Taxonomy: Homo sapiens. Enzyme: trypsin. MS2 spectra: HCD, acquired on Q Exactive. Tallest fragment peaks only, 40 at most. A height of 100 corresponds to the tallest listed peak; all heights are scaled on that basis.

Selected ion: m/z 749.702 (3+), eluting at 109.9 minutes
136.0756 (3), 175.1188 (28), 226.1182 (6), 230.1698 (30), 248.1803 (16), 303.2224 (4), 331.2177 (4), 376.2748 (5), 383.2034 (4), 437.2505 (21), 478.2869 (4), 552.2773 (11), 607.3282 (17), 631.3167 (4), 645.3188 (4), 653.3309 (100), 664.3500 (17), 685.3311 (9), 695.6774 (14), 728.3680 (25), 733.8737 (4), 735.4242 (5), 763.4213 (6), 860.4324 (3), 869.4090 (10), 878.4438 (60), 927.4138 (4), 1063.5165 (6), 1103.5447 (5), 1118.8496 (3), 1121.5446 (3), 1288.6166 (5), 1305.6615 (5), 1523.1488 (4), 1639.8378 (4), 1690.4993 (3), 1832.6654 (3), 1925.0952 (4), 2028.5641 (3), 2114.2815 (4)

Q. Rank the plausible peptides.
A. (tmt)-TFEGVDPQTTSM(ox)RDVYR [near certain]

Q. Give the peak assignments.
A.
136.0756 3 imm(Y)
175.1188 28 y1
226.1182 6 PQ internal
230.1698 30 intact tag
248.1803 16 ?
303.2224 4 a1
331.2177 4 b1
376.2748 5 ?
383.2034 4 ?
437.2505 21 y3
478.2869 4 b2
552.2773 11 y4
607.3282 17 b3
631.3167 4 ?
645.3188 4 ?
653.3309 100 y11-64^2+
664.3500 17 b4
685.3311 9 y11^2+
695.6774 14 ?
728.3680 25 prec-64^3+
733.8737 4 ?
735.4242 5 a5
763.4213 6 b5
860.4324 3 b6-18
869.4090 10 ?
878.4438 60 b6
927.4138 4 ?
1063.5165 6 ?
1103.5447 5 ?
1118.8496 3 ?
1121.5446 3 ?
1288.6166 5 b10-17
1305.6615 5 b10
1523.1488 4 ?
1639.8378 4 ?
1690.4993 3 ?
1832.6654 3 ?
1925.0952 4 ?
2028.5641 3 ?
2114.2815 4 ?

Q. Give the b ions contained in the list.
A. b1, b2, b3, b4, b5, b6 and b10.

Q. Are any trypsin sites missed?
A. Yes; the enzyme missed 1, after R13.